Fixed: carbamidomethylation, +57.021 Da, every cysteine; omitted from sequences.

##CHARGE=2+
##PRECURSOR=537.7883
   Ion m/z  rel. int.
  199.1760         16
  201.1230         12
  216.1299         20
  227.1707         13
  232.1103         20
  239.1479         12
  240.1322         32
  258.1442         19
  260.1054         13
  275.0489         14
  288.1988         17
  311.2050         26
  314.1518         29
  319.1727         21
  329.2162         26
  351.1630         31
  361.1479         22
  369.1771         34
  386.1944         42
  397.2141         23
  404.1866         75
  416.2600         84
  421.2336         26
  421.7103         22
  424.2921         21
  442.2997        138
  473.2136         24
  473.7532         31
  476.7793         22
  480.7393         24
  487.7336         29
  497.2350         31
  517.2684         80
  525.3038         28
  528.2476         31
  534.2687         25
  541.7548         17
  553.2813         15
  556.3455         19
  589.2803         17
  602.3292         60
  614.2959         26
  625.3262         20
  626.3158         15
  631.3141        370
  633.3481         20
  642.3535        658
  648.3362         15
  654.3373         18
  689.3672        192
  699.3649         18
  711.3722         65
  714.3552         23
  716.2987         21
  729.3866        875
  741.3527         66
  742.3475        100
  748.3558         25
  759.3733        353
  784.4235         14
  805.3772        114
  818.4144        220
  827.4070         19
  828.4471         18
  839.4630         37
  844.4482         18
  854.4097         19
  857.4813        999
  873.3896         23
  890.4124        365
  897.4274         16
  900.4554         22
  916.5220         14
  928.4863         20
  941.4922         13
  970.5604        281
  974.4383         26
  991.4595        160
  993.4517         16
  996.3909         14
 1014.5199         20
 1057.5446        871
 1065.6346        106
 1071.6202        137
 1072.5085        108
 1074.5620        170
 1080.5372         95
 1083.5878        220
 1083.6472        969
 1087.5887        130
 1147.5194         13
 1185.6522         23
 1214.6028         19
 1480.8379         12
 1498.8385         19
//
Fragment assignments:
* 288.1988 = y2
* 416.2600 = y3
* 602.3292 = y4
* 689.3672 = y5
* 818.4144 = y6
* 473.7532 = y7^2+
* 386.1944 = b3
* 900.4554 = b7
* 928.4863 = y7-H2O
* 239.1479 = b2-H2O
* 240.1322 = b2-NH3
* 369.1771 = b3-NH3
* 1074.5620 = precursor
First choice: QKESWQLR (very likely, 90%)
Modifications: none
Elemental formula: C47H75N15O14
Calculated monoisotopic mass: 1073.5618 Da
Mass error: +0.2 ppm
Share of listed intensity explained: 10%
Bonds covered: 7 of 7
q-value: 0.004
Taxon: Mus musculus
Precursor neutral mass: 1073.562 Da
Residues whose order the peaks leave open: none

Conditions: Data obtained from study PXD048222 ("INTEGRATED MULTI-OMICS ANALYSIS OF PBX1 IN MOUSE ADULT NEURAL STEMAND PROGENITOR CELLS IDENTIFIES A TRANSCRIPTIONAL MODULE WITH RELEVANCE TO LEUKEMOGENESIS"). Species of origin: Mus musculus. Enzyme used for proteolysis: trypsin. The spectra were recorded on timsTOF Pro 2. The peak lists were processed by MaxQuant, which moves fragments of known charge to their 1+ m/z.